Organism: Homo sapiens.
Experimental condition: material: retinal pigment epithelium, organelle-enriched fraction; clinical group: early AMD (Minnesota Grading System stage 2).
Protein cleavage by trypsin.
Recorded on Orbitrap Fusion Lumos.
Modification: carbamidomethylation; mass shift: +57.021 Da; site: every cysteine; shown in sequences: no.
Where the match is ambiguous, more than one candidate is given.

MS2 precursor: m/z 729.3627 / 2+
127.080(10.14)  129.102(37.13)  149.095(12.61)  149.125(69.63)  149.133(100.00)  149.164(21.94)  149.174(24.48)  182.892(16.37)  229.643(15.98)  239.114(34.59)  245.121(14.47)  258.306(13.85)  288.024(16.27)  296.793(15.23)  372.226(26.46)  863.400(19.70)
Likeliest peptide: THLDKPYCAPQK (prob. 0.90)
Elemental formula: C64H100N18O19S; Intensity explained: 26%; Bonds covered: 3 of 11; Protein: VWFA and cache domain-containing protein 1 (CACHD1, Q5VU97); Position in protein: 1050-1061; Taxon: Homo sapiens; Order not shown by the fragments: T1-H2, L3-K5, P6-A9, P10-K12
Labelled peaks: 129.102: y1-H2O, 239.114: b2, 372.226: y3, 863.400: y7